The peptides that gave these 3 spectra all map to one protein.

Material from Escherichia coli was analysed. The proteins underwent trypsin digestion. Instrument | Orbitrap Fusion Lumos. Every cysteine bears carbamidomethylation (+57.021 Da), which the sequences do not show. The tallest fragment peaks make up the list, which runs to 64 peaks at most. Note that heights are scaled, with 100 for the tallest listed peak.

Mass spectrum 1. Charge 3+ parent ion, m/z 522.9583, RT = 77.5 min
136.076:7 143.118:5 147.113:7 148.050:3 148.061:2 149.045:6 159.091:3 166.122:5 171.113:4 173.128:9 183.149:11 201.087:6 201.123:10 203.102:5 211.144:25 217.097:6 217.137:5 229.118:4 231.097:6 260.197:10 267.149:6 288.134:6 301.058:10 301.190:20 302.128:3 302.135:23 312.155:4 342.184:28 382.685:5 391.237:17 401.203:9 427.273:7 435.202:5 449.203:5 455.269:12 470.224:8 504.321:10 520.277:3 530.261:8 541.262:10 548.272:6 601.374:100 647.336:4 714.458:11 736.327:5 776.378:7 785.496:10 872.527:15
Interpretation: VTEAFFSALPLMLK (confidence 99%)
Fragment assignments: 601.374 (y5), 342.184 (internal-PLM), 211.144 (internal-LP), 302.135 (internal-TEA), 301.190 (y5^2), 391.237 (y3), 872.527 (y8), 455.269 (internal-LPLM), 183.149 (internal-LP-28), 714.458 (y6), 201.123 (b2), 260.197 (y2), 504.321 (y4), 785.496 (y7), 401.203 (b4), 173.128 (a2), 530.261 (b5-18), 147.113 (y1), 201.087 (internal-EA), 231.097 (internal-TE), 548.272 (b5), 449.203 (internal-TEAF), 203.102 (internal-TE-28), 312.155 (b3-18), 520.277 (a5)

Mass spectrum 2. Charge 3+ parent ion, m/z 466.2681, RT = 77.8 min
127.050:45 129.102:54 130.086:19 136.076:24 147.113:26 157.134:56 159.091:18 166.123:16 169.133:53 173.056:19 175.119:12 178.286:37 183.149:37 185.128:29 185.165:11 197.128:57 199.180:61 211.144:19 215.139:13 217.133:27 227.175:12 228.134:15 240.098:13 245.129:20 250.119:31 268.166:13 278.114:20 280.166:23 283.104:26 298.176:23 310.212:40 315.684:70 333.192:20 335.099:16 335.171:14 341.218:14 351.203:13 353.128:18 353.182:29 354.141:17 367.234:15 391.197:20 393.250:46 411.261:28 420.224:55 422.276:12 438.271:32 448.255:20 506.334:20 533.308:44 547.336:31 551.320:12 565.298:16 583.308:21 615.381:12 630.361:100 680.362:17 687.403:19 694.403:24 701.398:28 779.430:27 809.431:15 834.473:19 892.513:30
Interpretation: GDPVITIAPLSWK (confidence 99%)
Fragment assignments: 630.361 (y5), 315.684 (y5^2), 420.224 (y3), 129.102 (y1-18), 533.308 (y4), 310.212 (internal-PVI), 411.261 (internal-PVIT), 701.398 (y6), 147.113 (y1), 298.176 (internal-PLS), 280.166 (internal-PLS-18), 583.308 (b6), 333.192 (y2), 130.086 (y1-17), 173.056 (b2), 159.091 (immonium W), 565.298 (b6-18), 351.203 (y6^2)

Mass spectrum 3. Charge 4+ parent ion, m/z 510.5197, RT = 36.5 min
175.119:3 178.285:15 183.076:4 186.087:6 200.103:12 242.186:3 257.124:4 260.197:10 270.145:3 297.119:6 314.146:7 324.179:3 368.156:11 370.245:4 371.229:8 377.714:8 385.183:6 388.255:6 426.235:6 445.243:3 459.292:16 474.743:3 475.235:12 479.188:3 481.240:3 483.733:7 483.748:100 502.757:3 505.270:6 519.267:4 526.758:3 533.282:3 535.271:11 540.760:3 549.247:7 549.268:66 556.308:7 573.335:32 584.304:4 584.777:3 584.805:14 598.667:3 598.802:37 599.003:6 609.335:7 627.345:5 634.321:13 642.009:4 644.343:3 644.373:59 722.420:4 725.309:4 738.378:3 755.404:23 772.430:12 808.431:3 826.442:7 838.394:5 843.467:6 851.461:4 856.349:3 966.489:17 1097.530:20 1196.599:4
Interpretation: KIETHLEDMVAQANAQLK (confidence 99%)
Fragment assignments: 483.748 (b8^2), 549.268 (b9^2), 644.373 (y6), 598.802 (b10^2), 573.335 (y5), 755.404 (y7-17), 1097.530 (b9), 966.489 (b8), 459.292 (y4), 634.321 (b11^2), 475.235 (b8-17^2), 772.430 (y7), 200.103 (internal-AQ), 368.156 (internal-ETH), 260.197 (y2), 371.229 (b3), 314.146 (internal-QAN), 826.442 (y8-17), 609.335 (b5), 556.308 (y5-17), 426.235 (b7^2), 843.467 (y8), 186.087 (internal-AN), 385.183 (internal-AQAN), 388.255 (y3), 627.345 (y6-17), 1196.599 (b10), 851.461 (b7), 257.124 (internal-ANA), 722.420 (b6), 370.245 (y3-18), 540.760 (b9-17^2), 242.186 (b2), 481.240 (internal-IETH), 474.743 (b8-18^2)

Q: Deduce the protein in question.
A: Protein YdgA (ydgA, P77804).

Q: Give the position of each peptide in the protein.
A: KIETHLEDMVAQANAQLK (28-45), VTEAFFSALPLMLK (338-351), GDPVITIAPLSWK (352-364).

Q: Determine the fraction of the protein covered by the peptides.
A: They cover 45 of 502 residues (9%).